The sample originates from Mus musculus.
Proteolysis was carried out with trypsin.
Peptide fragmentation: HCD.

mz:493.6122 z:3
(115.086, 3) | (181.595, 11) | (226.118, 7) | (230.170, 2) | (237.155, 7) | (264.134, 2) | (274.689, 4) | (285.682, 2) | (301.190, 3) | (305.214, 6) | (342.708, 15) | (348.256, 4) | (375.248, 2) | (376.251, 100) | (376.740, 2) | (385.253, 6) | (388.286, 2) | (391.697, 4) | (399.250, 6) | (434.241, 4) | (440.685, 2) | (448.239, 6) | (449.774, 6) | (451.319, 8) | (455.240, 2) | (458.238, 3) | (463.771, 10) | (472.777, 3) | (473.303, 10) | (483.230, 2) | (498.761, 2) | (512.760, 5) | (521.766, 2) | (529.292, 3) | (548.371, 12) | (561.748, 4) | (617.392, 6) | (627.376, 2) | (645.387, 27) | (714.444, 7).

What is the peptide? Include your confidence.
1) (+304.21)-APPPPS(+79.97)PK(+304.21) (confident)

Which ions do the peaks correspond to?
274.69	y2²⁺
305.21	whole tag
348.26	a1
376.25	b1
451.32	y1
455.24	y5²⁺
473.30	b2
548.37	y2
617.39	y3-H3PO4
714.44	y4-H3PO4